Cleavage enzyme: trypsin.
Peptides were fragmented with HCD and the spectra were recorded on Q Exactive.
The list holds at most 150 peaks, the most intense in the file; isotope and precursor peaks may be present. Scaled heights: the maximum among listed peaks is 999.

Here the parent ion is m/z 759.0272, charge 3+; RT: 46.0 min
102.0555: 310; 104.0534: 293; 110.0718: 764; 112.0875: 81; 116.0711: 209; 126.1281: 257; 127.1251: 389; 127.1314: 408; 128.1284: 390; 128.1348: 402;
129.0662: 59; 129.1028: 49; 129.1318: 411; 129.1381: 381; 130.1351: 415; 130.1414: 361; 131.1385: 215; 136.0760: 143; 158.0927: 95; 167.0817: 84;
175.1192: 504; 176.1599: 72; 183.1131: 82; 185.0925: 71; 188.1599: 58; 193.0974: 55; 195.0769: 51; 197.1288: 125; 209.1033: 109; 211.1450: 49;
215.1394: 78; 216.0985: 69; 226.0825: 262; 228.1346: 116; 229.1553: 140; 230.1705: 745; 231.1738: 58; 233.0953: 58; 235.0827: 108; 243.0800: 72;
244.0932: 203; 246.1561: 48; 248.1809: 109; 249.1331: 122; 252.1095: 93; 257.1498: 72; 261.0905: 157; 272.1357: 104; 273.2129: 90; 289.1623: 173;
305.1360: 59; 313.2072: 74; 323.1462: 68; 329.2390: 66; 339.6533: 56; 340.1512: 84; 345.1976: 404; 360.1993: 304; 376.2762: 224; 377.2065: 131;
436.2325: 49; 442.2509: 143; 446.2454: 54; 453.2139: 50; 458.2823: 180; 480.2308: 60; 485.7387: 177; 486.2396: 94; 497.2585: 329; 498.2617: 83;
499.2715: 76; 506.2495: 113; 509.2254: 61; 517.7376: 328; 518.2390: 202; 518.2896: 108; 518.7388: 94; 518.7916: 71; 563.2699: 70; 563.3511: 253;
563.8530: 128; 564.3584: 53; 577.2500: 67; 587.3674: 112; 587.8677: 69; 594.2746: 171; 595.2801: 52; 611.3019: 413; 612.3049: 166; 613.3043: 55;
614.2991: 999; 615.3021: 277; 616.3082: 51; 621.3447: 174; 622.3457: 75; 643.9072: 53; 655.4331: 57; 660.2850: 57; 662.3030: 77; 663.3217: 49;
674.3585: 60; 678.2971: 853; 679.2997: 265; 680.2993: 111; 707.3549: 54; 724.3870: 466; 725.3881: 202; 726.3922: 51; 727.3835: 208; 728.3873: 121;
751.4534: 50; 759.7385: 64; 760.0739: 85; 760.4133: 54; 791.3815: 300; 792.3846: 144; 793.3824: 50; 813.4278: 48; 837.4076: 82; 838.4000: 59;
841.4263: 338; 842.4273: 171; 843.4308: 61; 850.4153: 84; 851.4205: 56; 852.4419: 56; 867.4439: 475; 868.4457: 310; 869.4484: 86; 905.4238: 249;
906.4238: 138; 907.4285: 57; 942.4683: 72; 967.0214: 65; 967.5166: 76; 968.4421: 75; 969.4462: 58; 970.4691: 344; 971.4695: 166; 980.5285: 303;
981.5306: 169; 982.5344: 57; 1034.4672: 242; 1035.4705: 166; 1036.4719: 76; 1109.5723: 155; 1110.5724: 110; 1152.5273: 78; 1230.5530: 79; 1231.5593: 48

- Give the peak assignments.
  - 175.1192: y1 +R
- 289.1623: y2 +N
- 360.1993: y3 +A
- 497.2585: y4 +H
- 249.1331: y4(2+)
- 611.3019: y5 +N
- 724.3870: y6 +L
- 852.4419: y7 +Q
- 377.2065: b1 +(+229.16)-M(+15.99)
- 506.2495: b2 +E
- 563.2699: b3 +G
- 678.2971: b4 +D
- 791.3815: b5 +L
- 905.4238: b6 +N
- 1034.4672: b7 +E
- 158.0927: y1-17
- 272.1357: y2-17
- 480.2308: y4-17
- 594.2746: y5-17
- 707.3549: y6-17
- 442.2509: b2-64
- 499.2715: b3-64
- 614.2991: b4-64
- 660.2850: b4-18
- 727.3835: b5-64
- 841.4263: b6-64
- 970.4691: b7-64
- 323.1462: NHA internal
- 436.2325: LNHA internal
- 102.0555: imm. E
- 104.0534: imm. M
- 110.0718: imm. H
- 112.0875: imm. R-17
- 230.1705: tag ion
- 126.1281: reporter
- 127.1251: reporter
- 127.1314: reporter
- 128.1284: reporter
- 128.1348: reporter
- 129.1318: reporter
- 129.1381: reporter
- 130.1351: reporter
- 130.1414: reporter
- 131.1385: reporter
- 231.1738: tag ion iso1
- 498.2617: y4 iso1
- 595.2801: y5-17 iso1
- 612.3049: y5 iso1
- 613.3043: y5 iso2
- 615.3021: b4-64 iso1
- 616.3082: b4-64 iso2
- 679.2997: b4 iso1
- 680.2993: b4 iso2
- 725.3881: y6 iso1
- 726.3922: y6 iso2
- 728.3873: b5-64 iso1
- 792.3846: b5 iso1
- 793.3824: b5 iso2
- 842.4273: b6-64 iso1
- 843.4308: b6-64 iso2
- 906.4238: b6 iso1
- 907.4285: b6 iso2
- 971.4695: b7-64 iso1
- 1035.4705: b7 iso1
- 1036.4719: b7 iso2

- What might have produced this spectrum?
  * (+229.16)-M(+15.99)EGDLNEM(+15.99)EIQLNHANR (0.99)

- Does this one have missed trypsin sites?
  None.

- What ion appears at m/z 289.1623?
  m/z 289.1623 is identified as y2, representing the last 2 residues (NR), charge 1+.

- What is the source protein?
  Myosin-4 (Myh4, Q5SX39), residues 1622 to 1638 (not unique: other genes encoding it, 1).